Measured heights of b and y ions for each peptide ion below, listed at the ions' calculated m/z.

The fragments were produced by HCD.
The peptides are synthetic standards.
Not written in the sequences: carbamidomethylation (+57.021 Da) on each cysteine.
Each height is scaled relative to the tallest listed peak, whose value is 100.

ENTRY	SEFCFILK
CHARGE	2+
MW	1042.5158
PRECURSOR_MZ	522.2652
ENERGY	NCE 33
m/e	Height [%]	Ion
147.113	28	y1
217.082	73	b2
260.197	36	y2
340.694	3	y5++
373.281	19	y3
414.228	12	y6++
520.349	32	y4
524.181	2	b4
671.249	2	b5
680.380	48	y5
827.448	100	y6
956.491	4	y7
//

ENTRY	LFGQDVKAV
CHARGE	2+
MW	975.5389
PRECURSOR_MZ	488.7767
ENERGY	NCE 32
m/e	Height [%]	Ion
118.086	12	y1
189.123	15	y2
261.160	38	b2
317.218	71	y3
318.181	7	b3
330.190	2	y6++
416.287	23	y4
432.235	8	y8++
446.240	2	b4
531.314	20	y5
561.267	4	b5
659.372	6	y6
660.335	4	b6
716.394	100	y7
859.467	5	b8
863.462	37	y8
//

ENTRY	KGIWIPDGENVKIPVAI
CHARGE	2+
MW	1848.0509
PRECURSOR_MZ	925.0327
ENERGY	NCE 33
m/e	Height [%]	Ion
132.102	2	y1
186.124	6	b2
203.139	14	y2
299.208	33	b3
302.207	7	y3
399.260	80	y4
485.287	43	b4
512.344	11	y5
555.783	3	b10++
598.371	100	b5
605.317	4	b11++
640.439	5	y6
669.364	3	b12++
725.906	18	b13++
774.433	6	b14++
810.451	12	b7
823.967	2	b15++
859.485	2	b16++
867.472	3	b8
996.515	9	b9
1110.558	18	b10
1209.626	29	b11
1251.694	14	y12
1337.721	12	b12
1450.805	13	b13
//

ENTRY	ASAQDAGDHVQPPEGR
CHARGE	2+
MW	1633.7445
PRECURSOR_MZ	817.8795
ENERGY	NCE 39
m/e	Height [%]	Ion
159.076	10	b2
175.119	9	y1
232.140	24	y2
358.172	1	b4
361.183	2	y3
458.236	15	y4
460.241	2	y8++
473.199	3	b5
555.289	100	y5
581.784	2	y11++
683.347	19	y6
716.285	2	b8
782.416	18	y7
853.344	17	b9
919.474	29	y8
952.412	6	b10
1034.501	2	y9
1080.470	6	b11
1091.523	10	y10
1162.560	11	y11
1277.587	7	y12
//

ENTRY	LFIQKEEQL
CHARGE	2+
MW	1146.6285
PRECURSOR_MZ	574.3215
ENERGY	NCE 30
m/e	Height [%]	Ion
132.102	12	y1
260.160	6	y2
261.160	100	b2
374.244	8	b3
387.703	1	y6++
444.245	18	y7++
444.745	5	b7++
502.302	5	b4
508.774	4	b8++
517.779	3	y8++
518.246	1	y4
630.397	2	b5
646.341	44	y5
759.440	7	b6
774.399	48	y6
887.483	85	y7
888.483	36	b7
1016.541	8	b8
1034.552	18	y8
//

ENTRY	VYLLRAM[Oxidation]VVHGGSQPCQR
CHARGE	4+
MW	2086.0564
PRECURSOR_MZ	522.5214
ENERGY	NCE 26
m/e	Height [%]	Ion
263.139	12	b2
280.634	8	y4++
303.178	1	y2
463.208	2	y3
513.730	3	y9++
533.593	2	y14+++
560.261	15	y4
571.287	14	y15+++
608.982	100	y16+++
663.337	50	y17+++
700.379	2	b13++
764.409	5	b14++
889.394	3	y8
//

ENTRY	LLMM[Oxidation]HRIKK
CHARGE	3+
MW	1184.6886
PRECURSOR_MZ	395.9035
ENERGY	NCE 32
m/e	Height [%]	Ion
147.113	61	y1
227.175	19	b2
275.208	14	y2
341.230	25	y5++
388.292	10	y3
414.747	38	y6++
480.268	100	y7++
536.810	58	y8++
544.393	23	y4
681.452	77	y5
798.411	6	b6
828.487	22	y6
//

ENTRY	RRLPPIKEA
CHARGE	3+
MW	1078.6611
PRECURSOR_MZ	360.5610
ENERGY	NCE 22
m/e	Height [%]	Ion
157.108	3	b2++
213.650	6	b3++
219.098	4	y2
262.177	3	b4++
310.703	2	b5++
327.695	3	y6++
347.193	4	y3
367.245	48	b6++
426.294	2	b3
431.293	100	b7++
460.277	1	y4
495.814	28	b8++
557.329	5	y5
654.382	7	y6
733.483	2	b6
//

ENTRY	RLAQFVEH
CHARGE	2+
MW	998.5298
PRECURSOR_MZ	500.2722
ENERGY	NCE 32
m/e	Height [%]	Ion
156.077	100	y1
235.148	2	b4++
285.119	18	y2
341.230	1	b3
384.188	3	y3
469.288	20	b4
531.256	3	y4
616.357	35	b5
715.425	32	b6
730.352	2	y6
844.468	75	b7
//